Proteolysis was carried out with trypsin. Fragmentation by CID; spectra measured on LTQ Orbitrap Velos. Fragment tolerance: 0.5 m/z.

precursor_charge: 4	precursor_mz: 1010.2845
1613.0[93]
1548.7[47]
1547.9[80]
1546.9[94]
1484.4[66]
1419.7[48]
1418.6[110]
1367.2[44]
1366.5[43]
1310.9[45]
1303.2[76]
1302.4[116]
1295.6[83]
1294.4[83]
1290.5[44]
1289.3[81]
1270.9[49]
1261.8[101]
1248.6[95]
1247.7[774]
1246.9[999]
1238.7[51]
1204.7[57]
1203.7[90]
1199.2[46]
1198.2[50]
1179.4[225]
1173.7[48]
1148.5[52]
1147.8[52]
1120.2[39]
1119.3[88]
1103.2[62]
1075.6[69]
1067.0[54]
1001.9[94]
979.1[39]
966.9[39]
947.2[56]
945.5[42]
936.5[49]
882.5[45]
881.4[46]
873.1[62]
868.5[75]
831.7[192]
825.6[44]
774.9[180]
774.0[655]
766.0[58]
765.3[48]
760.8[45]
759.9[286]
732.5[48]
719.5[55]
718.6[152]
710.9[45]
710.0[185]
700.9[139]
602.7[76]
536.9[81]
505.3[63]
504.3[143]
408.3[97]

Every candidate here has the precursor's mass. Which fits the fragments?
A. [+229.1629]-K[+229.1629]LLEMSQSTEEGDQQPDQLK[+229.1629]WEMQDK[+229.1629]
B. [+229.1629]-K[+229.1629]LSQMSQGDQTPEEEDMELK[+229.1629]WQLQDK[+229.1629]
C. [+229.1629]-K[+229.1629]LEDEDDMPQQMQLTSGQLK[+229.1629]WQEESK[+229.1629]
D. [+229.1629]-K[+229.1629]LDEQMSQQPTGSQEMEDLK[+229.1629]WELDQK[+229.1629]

It is D, [+229.1629]-K[+229.1629]LDEQMSQQPTGSQEMEDLK[+229.1629]WELDQK[+229.1629].

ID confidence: secure
Peak assignments: {"504.3": "y2 +QK[+229.1629]", "732.5": "y4 +LD", "947.2": "y11++", "1075.6": "y13++ +QE", "1119.3": "y14++ +S", "1147.8": "y15++ +G", "1198.2": "y16++ +T", "1246.9": "y17++ +P", "831.7": "y17+++", "1310.9": "y18++ +Q", "1418.6": "y20++ +SQ", "408.3": "b3++ +[+229.1629]-K[+229.1629]LD", "536.9": "b5++ +EQ", "710.0": "b8++ +MSQ", "1546.9": "b9 +Q", "774.0": "b9++", "873.1": "b11++ +PT", "1179.4": "b24+++", "700.9": "b8-H2O++", "1203.7": "b6 or b17++", "505.3": "y2 isotope"}